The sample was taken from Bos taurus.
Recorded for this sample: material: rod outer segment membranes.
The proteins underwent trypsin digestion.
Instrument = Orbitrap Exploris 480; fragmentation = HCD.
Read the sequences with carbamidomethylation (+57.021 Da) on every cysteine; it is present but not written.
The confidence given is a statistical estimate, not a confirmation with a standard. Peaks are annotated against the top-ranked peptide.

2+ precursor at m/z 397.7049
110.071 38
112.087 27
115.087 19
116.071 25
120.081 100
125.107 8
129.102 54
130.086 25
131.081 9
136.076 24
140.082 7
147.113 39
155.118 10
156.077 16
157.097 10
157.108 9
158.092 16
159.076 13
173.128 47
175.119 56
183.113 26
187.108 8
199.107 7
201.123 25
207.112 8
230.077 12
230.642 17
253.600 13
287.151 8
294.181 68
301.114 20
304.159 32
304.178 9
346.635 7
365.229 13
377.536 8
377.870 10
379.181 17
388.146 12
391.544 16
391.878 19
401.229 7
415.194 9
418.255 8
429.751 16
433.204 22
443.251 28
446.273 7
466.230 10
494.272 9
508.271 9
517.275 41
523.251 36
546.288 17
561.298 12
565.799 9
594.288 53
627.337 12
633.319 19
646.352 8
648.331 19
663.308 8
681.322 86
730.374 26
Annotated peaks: 147.113 = y1, 294.181 = y2, 466.230 = y4, 523.251 = y5, 594.288 = y6, 681.322 = y7, 201.123 = b2, 129.102 = y1-H2O, 130.086 = y1-NH3, 663.308 = y7-H2O, 183.113 = b2-H2O, 173.128 = a2, 230.077 = int GGD, 301.114 = int AGGD, 120.081 = immonium F
First choice: LSAGGDFK
Certainty: very high, 99%
Molecular formula: C35H55N9O12 | Cleavages seen: 6 of 7 | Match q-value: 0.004 | Taxon: Bos taurus | Cleavage: one end was not made by the enzyme | Stretches of unproven order: G5-D6